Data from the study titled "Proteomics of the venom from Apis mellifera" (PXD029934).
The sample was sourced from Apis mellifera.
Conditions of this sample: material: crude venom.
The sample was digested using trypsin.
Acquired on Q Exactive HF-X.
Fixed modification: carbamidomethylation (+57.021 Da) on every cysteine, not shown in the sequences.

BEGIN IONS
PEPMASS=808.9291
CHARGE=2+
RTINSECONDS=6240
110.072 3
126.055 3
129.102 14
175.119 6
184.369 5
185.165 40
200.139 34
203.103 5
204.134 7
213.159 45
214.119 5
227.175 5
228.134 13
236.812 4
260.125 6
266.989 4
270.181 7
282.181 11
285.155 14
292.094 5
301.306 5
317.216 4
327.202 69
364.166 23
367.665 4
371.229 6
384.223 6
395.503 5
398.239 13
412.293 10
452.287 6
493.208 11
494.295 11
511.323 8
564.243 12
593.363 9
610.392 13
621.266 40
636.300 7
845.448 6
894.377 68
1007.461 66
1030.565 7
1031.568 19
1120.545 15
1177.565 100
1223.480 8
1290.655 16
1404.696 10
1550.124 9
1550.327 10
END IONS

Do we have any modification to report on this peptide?
No modifications to list.

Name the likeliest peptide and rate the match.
{"LVNIGIISWGAECGK": "secure, 99%"}

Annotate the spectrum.
1177.565	y11
327.202	b3
894.377	y8
1007.461	y9
213.159	b2
185.165	a2
621.266	y6
200.139	int(NI-CO)
364.166	y3
1290.655	y12
1120.545	y10
129.102	y1-H2O
285.155	int(NIG)
228.134	int(NI)
610.392	b6
398.239	int(NIGI)
564.243	y5
493.208	y4
1404.696	y13
593.363	b6-NH3
204.134	y2
384.223	int(VNIG)
371.229	int(GIIS)
214.119	int(VN)
227.175	int(II)

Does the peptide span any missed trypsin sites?
It has none.

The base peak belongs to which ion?
The peak at m/z 1177.565 is y11: the last 11 residues (GIISWGAECGK), charge 1+.

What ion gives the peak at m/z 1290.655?
The signal at m/z 1290.655 is annotated y12: the last 12 residues (IGIISWGAECGK), charge 1+.

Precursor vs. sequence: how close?
The m/z calculates to 808.9269, so the error is +2.7 ppm.